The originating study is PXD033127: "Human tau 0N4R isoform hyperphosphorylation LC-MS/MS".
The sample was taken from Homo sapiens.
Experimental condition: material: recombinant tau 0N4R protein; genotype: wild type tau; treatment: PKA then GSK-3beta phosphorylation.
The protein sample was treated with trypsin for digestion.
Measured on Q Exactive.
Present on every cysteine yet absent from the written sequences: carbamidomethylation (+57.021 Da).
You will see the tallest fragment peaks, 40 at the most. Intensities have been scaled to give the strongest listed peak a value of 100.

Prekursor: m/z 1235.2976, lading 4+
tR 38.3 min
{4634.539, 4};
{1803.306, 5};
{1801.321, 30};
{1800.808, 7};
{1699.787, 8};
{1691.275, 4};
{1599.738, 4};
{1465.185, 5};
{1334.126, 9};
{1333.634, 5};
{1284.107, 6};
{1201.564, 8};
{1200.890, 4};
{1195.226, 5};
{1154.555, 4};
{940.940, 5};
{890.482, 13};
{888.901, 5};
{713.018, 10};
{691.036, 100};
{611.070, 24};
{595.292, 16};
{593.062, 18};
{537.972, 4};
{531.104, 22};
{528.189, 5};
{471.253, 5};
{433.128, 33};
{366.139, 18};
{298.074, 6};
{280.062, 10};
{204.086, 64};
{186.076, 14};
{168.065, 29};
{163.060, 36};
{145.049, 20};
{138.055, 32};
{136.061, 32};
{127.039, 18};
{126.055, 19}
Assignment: no reliable match
Neutral mass: 4937.161 Da